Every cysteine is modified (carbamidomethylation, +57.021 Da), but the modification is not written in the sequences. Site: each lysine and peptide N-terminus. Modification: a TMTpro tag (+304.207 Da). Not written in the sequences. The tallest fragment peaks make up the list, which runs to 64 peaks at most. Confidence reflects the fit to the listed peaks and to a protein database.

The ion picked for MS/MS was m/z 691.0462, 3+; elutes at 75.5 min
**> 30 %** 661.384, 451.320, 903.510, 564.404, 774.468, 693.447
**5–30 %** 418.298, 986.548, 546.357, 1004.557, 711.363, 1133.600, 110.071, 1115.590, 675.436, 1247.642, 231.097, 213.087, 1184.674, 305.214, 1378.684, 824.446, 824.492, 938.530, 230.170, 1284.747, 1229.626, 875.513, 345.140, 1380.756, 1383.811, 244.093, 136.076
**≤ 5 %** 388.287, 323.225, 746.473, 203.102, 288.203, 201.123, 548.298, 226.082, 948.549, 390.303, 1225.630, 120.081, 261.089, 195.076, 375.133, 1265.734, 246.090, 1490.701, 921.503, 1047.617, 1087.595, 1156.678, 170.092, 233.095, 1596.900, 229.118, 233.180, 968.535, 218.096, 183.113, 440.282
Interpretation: IQDLETENMELK [high, 99%]
Modified residues: only the fixed ones | Elemental formula: C77[13C]14H153N17[15N]4O30S | Error: +0.2 ppm | Intensity explained: 81% | Bond coverage: 11 of 11 | Protein's organism: Rattus norvegicus | Residues the ladder does not order: none
Fragment ions: 451.320 is y1 | 564.404 is y2 | 693.447 is y3 | 824.492 is y4 | 938.530 is y5 | 418.298 is b1 | 546.357 is b2 | 661.384 is b3 | 774.468 is b4 | 903.510 is b5 | 1004.557 is b6 | 1133.600 is b7 | 1247.642 is b8 | 1378.684 is b9 | 675.436 is y3-H2O | 921.503 is y5-NH3 | 986.548 is b6-H2O | 1115.590 is b7-H2O | 1229.626 is b8-H2O | 1490.701 is b10-NH3 | 390.303 is a1 | 746.473 is a4 | 875.513 is a5 | 201.123 is int DL-CO | 203.102 is int ET-CO | 213.087 is int ET-H2O | 218.096 is int NM-CO | 229.118 is int DL | 231.097 is int ET | 233.095 is int ME-CO | 244.093 is int QD | 246.090 is int NM | 261.089 is int ME | 345.140 is int TEN | 375.133 is int ENM | 305.214 is tag ion

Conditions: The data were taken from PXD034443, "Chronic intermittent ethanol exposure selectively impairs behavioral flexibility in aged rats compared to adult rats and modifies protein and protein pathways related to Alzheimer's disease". Material from Rattus norvegicus was analysed. Conditions of this sample: material: hippocampus; time: young adult (8 weeks old at start); tmt mix: ethanol gavage and water gavage rats; fraction: 18. The digestion used trypsin. Source instrument: Q Exactive HF.